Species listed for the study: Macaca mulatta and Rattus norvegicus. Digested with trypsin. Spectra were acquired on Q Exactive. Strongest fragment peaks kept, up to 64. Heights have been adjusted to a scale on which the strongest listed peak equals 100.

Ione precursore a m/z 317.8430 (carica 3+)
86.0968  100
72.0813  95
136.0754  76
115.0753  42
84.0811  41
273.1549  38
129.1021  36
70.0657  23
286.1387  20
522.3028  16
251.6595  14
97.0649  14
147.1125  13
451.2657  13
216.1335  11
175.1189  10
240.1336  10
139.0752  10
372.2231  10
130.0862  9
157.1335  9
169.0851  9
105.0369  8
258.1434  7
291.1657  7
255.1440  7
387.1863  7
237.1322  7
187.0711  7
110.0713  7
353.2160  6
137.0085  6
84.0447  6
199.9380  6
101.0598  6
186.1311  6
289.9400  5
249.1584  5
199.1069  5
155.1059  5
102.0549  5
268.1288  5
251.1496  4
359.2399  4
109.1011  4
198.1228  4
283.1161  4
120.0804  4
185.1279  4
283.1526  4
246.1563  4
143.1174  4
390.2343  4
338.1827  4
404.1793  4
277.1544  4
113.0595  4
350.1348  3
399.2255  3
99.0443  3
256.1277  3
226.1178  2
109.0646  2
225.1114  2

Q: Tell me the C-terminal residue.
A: That is lysine (K).

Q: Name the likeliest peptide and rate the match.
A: EGVLYVGSK, very strong, 99%

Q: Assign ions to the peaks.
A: immonium L/I = 86.0968, immonium V = 72.0813, immonium Y = 136.0754, immonium K-NH3 = 84.0811, y3-H2O = 273.1549, y1-H2O = 129.1021, b3 = 286.1387, y1 = 147.1125, y2-H2O = 216.1335, y4-H2O = 372.2231, y1-NH3 = 130.0862, a3 = 258.1434, y3 = 291.1657, b2 = 187.0711, immonium E-H2O = 84.0447, a1 = 102.0549, b3-H2O = 268.1288, y4 = 390.2343, y5++ = 277.1544, b4 = 399.2255, y2-NH3++ = 109.0646

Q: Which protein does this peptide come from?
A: Alpha-synuclein (SNCA, P61143, Macaca mulatta), residues 35 to 43 (shared; other genes: 4).